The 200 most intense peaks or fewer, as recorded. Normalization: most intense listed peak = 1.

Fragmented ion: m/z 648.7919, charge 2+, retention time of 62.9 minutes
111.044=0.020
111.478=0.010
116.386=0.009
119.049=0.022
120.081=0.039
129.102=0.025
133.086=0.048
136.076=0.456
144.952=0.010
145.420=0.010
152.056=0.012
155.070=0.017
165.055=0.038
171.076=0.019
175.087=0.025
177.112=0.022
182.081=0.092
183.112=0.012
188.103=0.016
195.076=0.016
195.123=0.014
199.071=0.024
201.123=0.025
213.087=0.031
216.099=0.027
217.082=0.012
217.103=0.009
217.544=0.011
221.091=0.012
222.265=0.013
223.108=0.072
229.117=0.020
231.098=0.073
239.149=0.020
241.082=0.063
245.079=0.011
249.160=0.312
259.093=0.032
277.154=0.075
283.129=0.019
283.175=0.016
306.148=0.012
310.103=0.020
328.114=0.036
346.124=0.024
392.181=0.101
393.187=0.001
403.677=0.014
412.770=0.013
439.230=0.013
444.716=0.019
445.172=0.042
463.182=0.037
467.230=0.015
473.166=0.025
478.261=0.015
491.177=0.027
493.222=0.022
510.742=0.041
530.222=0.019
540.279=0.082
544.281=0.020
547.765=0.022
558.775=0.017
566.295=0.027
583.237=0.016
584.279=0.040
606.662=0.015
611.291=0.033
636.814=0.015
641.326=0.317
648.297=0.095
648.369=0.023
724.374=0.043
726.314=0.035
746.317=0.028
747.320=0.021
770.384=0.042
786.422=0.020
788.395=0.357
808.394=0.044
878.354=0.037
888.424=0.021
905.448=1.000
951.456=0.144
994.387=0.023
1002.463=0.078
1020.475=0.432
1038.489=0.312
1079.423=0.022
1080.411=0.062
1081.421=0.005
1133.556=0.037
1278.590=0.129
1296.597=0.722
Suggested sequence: EESYFTTRTY
Chance of being right: 0.99
Modifications: none | Chemical formula: C58H81N13O21 | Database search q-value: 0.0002 | Species: Homo sapiens | Order not shown by the fragments: none
Fragment annotation:
  120.081 immonium F
  136.076 immonium Y
  182.081 y1
  199.071 internal ES-H2O
  217.082 internal ES
  231.098 a2
  241.082 b2-H2O
  259.093 b2
  283.129 y2
  328.114 b3-H2O
  346.124 b3
  439.230 y3
  467.230 y7-H2O^2
  491.177 b4-H2O
  510.742 y8-H2O^2
  540.279 y4
  641.326 y5
  770.384 y6-H2O
  788.395 y6
  951.456 y7
  1020.475 y8-H2O
  1038.489 y8
Probable second peptide in the scan: YLDPNQRDLY, 2+, precursor 648.82. Ions: b2 277.154, b3 392.181, y4 566.295, y6 808.394, y7 905.448, b8 1002.463, y9 1133.556

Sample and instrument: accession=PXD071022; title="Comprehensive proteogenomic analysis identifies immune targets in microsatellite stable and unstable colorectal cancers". The sample is from Homo sapiens. Conditions of this sample: material: primary tumor tissue (colon); clinical group: colorectal signet ring cell carcinoma; extract: HLA class I peptides (W6/32 immunoprecipitation). Sample preparation did not include digestion with a protease. Instrument of acquisition: Orbitrap Ascend.